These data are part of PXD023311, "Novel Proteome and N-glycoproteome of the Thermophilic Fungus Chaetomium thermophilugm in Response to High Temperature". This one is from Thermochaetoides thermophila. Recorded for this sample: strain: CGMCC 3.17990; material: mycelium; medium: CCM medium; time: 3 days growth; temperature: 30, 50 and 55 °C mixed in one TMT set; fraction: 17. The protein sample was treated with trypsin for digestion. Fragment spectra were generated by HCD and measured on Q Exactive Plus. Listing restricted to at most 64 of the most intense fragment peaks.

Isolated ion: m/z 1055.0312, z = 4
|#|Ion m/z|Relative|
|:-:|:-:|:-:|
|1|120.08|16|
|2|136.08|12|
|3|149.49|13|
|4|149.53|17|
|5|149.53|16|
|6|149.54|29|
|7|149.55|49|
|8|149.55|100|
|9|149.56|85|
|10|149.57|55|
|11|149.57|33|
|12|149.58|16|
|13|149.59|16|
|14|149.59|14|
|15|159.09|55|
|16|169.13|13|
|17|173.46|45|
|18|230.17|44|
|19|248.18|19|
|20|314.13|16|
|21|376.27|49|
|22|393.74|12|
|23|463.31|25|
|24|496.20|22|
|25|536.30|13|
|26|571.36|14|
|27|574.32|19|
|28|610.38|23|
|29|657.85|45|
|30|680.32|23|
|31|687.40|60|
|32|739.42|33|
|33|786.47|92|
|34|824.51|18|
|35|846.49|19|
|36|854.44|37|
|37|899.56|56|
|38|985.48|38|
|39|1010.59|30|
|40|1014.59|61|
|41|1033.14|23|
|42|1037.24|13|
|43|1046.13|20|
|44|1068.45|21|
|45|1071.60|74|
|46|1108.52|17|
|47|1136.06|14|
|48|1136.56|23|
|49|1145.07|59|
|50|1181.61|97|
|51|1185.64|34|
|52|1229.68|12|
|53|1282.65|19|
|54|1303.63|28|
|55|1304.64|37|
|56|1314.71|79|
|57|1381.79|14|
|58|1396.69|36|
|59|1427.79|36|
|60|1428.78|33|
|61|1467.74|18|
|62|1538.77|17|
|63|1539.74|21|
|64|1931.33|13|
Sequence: [TMT6plex]-AC[Carbamidomethyl]LIVIDGWGIPSETSPPEGDAIAAANTPVMDEFSK[TMT6plex]
Probability: 99%
Mods: a TMT 6/10/11-plex tag on the N-terminus, carbamidomethylation on C2 and a TMT 6/10/11-plex tag on K36
Chemical formula: C181[13C]8H296N42[15N]2O60S2
Monoisotopic mass: 4216.1114 Da
Precursor mass error: -3.7 ppm
Intensity explained: 54%
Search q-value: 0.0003
From protein: 2,3-bisphosphoglycerate-independent phosphoglycerate mutase (CTHT_0016420, G0S293)
Residues: 7-42
Measured neutral mass: 4216.096 Da
Annotation: 120.08 (immonium F) | 159.09 (immonium W) | 230.17 (whole tag) | 314.13 (internal PSE) | 376.27 (y1) | 463.31 (y2) | 496.20 (internal PPEGD) | 574.32 (b3) | 610.38 (y3) | 687.40 (b4) | 739.42 (y4) | 786.47 (b5) | 854.44 (y5) | 899.56 (b6) | 985.48 (y6) | 1014.59 (b7) | 1071.60 (b8) | 1136.06 (y20-H2O²⁺) | 1136.56 (y20-NH3²⁺) | 1145.07 (y20²⁺) | 1181.61 (y8) | 1282.65 (y9) | 1303.63 (y23²⁺) | 1314.71 (b10) | 1396.69 (y10) | 1427.79 (b11) | 1467.74 (y11) | 1538.77 (y12)